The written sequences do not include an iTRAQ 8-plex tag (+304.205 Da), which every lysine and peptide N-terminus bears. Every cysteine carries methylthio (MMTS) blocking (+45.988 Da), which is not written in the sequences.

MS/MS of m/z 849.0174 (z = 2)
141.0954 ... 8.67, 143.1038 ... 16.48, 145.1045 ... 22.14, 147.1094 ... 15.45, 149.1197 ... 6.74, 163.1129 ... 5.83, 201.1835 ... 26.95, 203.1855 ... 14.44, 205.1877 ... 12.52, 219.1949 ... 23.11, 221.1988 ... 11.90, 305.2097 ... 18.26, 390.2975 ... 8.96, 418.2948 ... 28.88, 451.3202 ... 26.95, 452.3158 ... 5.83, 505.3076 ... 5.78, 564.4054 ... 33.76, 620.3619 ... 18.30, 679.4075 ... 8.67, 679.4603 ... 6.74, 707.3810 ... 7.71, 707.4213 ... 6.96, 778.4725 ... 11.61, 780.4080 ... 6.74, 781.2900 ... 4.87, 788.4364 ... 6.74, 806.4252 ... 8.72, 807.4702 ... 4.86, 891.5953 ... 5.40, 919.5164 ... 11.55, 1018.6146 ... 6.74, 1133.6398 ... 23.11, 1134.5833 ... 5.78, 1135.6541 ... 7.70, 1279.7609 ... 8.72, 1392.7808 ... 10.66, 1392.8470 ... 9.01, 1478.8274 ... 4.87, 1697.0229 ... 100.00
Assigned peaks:
m/z 451.3202: y1
m/z 564.4054: y2
m/z 891.5953: y5
m/z 1279.7609: y9
m/z 418.2948: b1
m/z 620.3619: b3
m/z 707.3810: b4
m/z 1018.6146: b7
m/z 1133.6398: b8
m/z 788.4364: b5-H2O
m/z 390.2975: a1
Peptide: ISDSVLVDIK, very strong
PTMs: only the fixed ones | Chemical formula: C62[13C]14H133N17[15N]2O23 | Error: -1.7 ppm | Taxon: Homo sapiens | Neutral mass: 1696.020 Da | Stretches of unproven order: S2-D3, L6-V7

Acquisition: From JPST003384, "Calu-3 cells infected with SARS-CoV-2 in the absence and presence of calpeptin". Sample from Homo sapiens. Sample conditions: strain: Calu-3; material: cells. Peptides were produced with trypsin as the protease. Data acquired on TripleTOF 5600.